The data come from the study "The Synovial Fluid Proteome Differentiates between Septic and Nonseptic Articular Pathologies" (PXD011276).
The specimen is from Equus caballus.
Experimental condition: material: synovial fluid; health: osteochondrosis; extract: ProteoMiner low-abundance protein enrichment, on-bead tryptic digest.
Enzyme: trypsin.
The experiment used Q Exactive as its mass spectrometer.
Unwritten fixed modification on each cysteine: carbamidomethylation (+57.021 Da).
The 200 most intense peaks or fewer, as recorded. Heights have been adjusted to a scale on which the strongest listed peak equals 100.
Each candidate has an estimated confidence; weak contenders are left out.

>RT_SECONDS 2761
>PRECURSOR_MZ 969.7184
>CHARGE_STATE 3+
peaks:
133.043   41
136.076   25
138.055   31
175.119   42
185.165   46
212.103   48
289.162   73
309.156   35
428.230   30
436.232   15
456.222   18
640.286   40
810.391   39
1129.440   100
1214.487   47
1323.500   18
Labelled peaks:
y_1 +R	175.119
y_2 +N	289.162
y_9	1129.440
b_6	640.286
b_11	1323.500
internal-PN	212.103
internal-PPN	309.156
internal-PPNF	456.222
immonium C(cam)	133.043
immonium Y	136.076
Peptide call: HTLGCASECFCPPNFPSSMYCDNR
Confidence: 60%